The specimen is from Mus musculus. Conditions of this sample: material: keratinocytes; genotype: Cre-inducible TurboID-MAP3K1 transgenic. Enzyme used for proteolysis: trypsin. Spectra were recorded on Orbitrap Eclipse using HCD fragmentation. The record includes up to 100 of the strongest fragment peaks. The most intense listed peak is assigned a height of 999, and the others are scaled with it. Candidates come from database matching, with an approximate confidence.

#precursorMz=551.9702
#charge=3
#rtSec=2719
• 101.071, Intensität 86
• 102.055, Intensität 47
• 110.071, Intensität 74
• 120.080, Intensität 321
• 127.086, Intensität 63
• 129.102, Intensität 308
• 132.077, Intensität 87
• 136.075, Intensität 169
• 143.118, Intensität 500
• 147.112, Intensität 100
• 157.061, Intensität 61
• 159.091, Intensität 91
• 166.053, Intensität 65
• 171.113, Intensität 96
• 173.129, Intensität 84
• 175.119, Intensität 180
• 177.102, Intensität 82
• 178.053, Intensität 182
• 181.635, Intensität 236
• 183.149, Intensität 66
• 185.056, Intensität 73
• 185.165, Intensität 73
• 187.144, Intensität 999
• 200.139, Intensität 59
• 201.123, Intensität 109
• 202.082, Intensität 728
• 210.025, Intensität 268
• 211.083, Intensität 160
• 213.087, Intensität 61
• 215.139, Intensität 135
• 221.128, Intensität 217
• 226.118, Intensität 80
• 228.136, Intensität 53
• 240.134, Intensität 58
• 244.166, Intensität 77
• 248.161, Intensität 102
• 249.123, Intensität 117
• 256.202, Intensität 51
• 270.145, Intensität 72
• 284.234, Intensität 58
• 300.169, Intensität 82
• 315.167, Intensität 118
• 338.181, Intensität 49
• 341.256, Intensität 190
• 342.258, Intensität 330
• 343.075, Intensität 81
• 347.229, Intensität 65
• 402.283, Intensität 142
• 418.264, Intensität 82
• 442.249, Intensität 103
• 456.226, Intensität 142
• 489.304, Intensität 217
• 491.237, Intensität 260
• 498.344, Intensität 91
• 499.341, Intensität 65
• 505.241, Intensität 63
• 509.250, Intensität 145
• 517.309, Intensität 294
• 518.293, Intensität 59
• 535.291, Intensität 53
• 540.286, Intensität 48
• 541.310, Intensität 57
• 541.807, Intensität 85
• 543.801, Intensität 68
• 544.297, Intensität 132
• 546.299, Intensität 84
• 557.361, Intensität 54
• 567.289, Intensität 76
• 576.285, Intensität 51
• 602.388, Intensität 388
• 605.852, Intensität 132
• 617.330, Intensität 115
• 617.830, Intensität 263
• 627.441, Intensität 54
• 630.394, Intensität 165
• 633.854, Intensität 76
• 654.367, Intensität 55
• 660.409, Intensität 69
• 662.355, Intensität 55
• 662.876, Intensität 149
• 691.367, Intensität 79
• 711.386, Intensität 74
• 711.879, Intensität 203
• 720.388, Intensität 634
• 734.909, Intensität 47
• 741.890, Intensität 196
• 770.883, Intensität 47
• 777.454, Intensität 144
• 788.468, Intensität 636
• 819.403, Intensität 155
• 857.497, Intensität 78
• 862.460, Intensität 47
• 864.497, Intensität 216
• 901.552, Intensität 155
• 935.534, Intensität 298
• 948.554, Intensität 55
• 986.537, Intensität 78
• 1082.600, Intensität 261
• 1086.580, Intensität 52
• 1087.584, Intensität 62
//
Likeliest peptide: TLN(deam)NKFASFIDKVR (prob. 90%); alternatively TLNN(deam)KFASFIDKVR (prob. 10%)
The site of the modification is ambiguous.
Mods: deamidation on N3
Chemical formula: C75H120N20O22
Bond coverage: 10 of 13
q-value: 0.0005
Neutral mass: 1652.889 Da
Peak labels under the best match: imm(F) 120.080; y1 175.119; a2 187.144; b2 215.139; y3 402.283; y11³⁺ 442.249; int(N(deam)NKF) 505.241; y4 517.309; y9²⁺ 541.807; p-NH3³⁺ 546.299; y10²⁺ 605.852; y5 630.394; y11-NH3²⁺ 654.367; y11²⁺ 662.876; y12-H2O²⁺ 711.386; y12-NH3²⁺ 711.879; y12²⁺ 720.388; y7 864.497; y8 935.534; y9 1082.600